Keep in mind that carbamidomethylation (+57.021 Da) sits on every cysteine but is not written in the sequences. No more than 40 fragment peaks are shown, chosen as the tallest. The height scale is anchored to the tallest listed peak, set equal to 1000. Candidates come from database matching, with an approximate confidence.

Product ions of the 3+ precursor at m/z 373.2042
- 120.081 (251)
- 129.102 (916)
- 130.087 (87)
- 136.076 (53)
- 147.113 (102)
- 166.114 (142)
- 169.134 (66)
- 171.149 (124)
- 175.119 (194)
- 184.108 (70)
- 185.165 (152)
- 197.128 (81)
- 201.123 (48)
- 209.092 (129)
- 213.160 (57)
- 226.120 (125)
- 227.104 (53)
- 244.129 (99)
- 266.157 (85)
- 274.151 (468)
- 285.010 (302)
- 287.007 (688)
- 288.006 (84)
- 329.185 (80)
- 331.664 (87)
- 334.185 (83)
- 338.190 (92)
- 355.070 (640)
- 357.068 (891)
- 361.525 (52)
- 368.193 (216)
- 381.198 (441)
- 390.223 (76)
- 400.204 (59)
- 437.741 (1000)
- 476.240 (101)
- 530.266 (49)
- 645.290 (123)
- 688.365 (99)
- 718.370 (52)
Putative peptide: DKLVDSERR
ID confidence: 99%
Mods: none | Chemical formula: C45H80N16O17 | Calculated mass: 1116.5887 Da | Mass error: +1.8 ppm | Share of listed intensity explained: 33% | Bond coverage: 6 of 8 | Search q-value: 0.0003
Fragment annotation: 437.74 y(7)²⁺, 274.15 y(4)²⁺, 381.20 y(6)²⁺, 175.12 y(1), 166.11 y(2)²⁺, 226.12 b(2)-H2O, 645.29 y(5)-NH3, 244.13 b(2), 331.66 y(5)²⁺, 227.10 b(2)-NH3, 530.27 y(4)-NH3

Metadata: Species of origin: Sporothrix sp. Extracellular vesicles were isolated from two sporotrichosis agents, Sporothrix brasiliensis and Sporothrix schenckii, grown on solid medium, and their protein cargo was characterised by label-free proteomics to find shared and species-specific components. Three biological replicates per species were run, mostly in technical duplicate. Digestion of the proteins employed trypsin. Mass spectrometer: Orbitrap Exploris 480. Fragmentation method: HCD.